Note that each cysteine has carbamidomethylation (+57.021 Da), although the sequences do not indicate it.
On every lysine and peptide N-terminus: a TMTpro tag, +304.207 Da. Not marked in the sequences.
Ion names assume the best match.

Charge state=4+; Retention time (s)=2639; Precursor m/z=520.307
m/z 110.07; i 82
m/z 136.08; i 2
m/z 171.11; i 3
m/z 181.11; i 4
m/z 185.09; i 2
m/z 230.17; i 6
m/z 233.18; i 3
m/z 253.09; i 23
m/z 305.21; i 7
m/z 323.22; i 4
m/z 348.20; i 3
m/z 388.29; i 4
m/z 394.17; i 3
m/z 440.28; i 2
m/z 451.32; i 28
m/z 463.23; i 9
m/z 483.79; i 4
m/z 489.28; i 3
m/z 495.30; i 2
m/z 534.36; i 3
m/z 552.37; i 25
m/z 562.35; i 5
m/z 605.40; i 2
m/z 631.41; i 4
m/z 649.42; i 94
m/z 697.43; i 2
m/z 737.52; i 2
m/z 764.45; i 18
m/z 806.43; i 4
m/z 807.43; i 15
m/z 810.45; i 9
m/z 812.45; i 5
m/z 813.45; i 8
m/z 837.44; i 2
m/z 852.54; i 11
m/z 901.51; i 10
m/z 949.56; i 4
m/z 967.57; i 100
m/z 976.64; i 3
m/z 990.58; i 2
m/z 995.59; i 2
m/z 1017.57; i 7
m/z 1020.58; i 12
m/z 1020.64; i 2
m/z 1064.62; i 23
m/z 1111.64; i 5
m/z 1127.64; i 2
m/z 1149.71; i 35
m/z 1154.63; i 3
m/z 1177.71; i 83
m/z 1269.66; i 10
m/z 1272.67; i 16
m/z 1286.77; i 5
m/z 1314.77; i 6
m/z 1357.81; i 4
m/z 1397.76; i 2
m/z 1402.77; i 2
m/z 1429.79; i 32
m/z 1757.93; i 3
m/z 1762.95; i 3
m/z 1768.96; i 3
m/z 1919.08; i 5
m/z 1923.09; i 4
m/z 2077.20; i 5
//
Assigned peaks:
451.32  y1 +K
552.37  y2 +T
649.42  y3 +P
764.45  y4 +D
901.51  y5 +H
1111.64  y7 +PL
737.52  b1 +K
852.54  b2 +D
967.57  b3 +D
1064.62  b4 +P
1177.71  b5 +L
1314.77  b6 +H
1429.79  b7 +D
534.36  y2-18
631.41  y3-18
949.56  b3-18
1149.71  a5
1286.77  a6
253.09  internal HD
348.20  internal PLH
463.23  internal DPLH
110.07  imm(H)
305.21  whole tag
Candidates:
* KDDPLHDPTK, probability 99%
Modified residues: only the fixed ones
Calculated monoisotopic mass: 2077.1989 Da
Backbone bonds with an ion: 9 of 9
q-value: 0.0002
Source protein: Shisa family member 9 (Shisa9, A0A8I6ACW8)
Order not fixed by the main ion series: none

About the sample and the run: organism=Rattus norvegicus. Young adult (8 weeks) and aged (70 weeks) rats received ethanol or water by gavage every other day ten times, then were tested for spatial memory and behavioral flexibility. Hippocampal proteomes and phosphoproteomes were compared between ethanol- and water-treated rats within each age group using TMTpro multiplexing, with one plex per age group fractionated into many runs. Recorded for this sample: material: hippocampus; time: young adult (8 weeks old at start); tmt mix: ethanol gavage and water gavage rats; fraction: 2. Enzymatic digestion was performed using trypsin. Data acquired on Q Exactive HF.